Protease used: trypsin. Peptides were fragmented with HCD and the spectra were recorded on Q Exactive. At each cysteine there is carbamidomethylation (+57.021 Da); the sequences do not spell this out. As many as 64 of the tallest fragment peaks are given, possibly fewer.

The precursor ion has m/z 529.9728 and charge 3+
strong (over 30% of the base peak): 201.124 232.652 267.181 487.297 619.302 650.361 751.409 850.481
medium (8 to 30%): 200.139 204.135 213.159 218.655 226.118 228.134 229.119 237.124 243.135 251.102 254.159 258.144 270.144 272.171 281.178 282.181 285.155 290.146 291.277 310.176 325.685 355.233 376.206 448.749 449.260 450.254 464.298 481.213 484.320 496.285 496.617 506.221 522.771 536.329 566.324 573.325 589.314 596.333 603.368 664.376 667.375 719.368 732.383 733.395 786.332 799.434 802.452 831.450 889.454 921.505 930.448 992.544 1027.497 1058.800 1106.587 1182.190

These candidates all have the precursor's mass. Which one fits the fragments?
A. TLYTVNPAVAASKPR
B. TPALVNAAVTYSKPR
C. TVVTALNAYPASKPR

Candidate B, TPALVNAAVTYSKPR.

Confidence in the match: 90%
Peak assignments:
ion	m/z
y2-H2O	254.159
b3	270.144
y2	272.171
int PAL	282.181
int VNA	285.155
y5++	325.685
y6++	376.206
y4	487.297
y14+++	496.285
y14+++ M+1	496.617
int PALVNA	566.324
b6	596.333
y5	650.361
b7	667.375
y6-H2O	733.395
y6	751.409
y7	850.481
y8	921.505
y9	992.544
y10	1106.587